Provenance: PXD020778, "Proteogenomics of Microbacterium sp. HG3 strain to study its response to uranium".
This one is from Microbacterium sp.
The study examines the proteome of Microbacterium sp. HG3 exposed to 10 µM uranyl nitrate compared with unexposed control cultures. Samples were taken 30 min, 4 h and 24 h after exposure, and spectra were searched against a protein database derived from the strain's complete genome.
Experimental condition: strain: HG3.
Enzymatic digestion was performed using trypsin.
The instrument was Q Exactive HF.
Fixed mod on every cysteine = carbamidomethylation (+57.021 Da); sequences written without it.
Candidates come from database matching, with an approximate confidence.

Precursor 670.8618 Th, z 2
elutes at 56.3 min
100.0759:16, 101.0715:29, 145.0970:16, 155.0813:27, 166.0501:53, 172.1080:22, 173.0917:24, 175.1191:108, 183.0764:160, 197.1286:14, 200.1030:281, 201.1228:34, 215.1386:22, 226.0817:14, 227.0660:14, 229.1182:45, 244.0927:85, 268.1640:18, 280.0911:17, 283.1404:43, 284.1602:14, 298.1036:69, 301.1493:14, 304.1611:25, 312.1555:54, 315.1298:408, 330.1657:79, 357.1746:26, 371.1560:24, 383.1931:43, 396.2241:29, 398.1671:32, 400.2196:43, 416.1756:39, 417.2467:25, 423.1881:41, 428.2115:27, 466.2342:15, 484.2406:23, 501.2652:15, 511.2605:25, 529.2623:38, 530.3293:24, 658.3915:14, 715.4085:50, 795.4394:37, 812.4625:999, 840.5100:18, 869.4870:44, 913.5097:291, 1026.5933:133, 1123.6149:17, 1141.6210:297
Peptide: AQDLTPGQLLER [very strong, 99%]
Modified residues: none; Mass error: -0.4 ppm; Backbone bonds with an ion: 10 of 11
Peaks accounted for:
y_1 175.12
y_2 304.16
y_3 417.25
y_4 530.33
y_5 658.39
y_6 715.41
y_7 812.46
y_8 913.51
y_9 1026.59
y_10 1141.62
b_2 200.10
b_3 315.13
b_4 428.21
b_5 529.26
y_3-NH3 400.22
y_7-NH3 795.44
y_10-H2O 1123.61
b_2-NH3 183.08
b_3-NH3 298.10
a_2 172.11
a_5 501.27
internal PG 155.08
internal LT-H2O 197.13
internal DL-CO 201.12
internal LT 215.14
internal DL 229.12
internal QD 244.09
internal PGQ 283.14
internal DLT-H2O 312.16
internal DLT 330.17
internal QDL 357.17
internal PGQL 396.22
imm Q 101.07